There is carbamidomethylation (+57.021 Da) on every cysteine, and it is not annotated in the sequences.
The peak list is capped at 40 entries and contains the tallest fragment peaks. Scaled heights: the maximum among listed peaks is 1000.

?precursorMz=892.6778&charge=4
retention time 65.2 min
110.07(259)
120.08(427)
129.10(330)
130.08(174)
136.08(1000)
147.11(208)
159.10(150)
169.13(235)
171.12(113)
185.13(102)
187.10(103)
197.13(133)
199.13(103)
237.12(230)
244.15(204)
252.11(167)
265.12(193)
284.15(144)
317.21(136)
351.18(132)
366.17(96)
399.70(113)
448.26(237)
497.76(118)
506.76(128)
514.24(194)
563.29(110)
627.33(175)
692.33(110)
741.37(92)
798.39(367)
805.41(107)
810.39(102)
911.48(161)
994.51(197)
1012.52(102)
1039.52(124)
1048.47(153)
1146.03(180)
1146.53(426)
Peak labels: {"H immonium": 110.07, "F immonium": 120.08, "y1-NH3": 130.08, "Y immonium": 136.08, "y1": 147.11, "int(PV)": 197.13, "int(TY-CO)": 237.12, "b2": 252.11, "int(TY)": 265.12, "b3": 351.18, "int(TYT)": 366.17, "b7++": 399.70, "y4": 448.26, "b9-H2O++": 497.76, "b9++": 506.76, "b4": 514.24, "y5": 563.29, "b5": 627.33, "y6": 692.33, "b6": 741.37, "b7": 798.39, "y7": 805.41, "b8": 911.48, "b9-H2O": 994.51, "b9": 1012.52, "y9": 1039.52, "y20++": 1146.03, "y20++ M+1": 1146.53}
Interpretation: HNVYINGITYTPVSSTNEKDMYSFLEDMGLK via the M+1 peak, probability 0.80; else HNVYINGITYTPVSSTN[Deamidated]EKDMYSFLEDMGLK, probability 0.05
Protein match: Alpha-2-macroglobulin (A2M, P01023) | Protein's organism: Homo sapiens | Measured neutral mass: 3566.682 Da (M+1 peak)

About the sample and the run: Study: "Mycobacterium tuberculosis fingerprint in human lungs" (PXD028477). Species in the dataset: Homo sapiens and Mycobacterium tuberculosis H37Rv. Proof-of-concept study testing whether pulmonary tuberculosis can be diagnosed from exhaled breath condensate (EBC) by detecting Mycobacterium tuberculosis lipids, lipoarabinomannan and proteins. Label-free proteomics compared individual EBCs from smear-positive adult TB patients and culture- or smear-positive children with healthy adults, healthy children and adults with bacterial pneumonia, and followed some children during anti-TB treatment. The sample: material: exhaled breath condensate; extract: total protein, trypsin digest. Digestion of the proteins employed trypsin. Recorded on Q Exactive HF-X.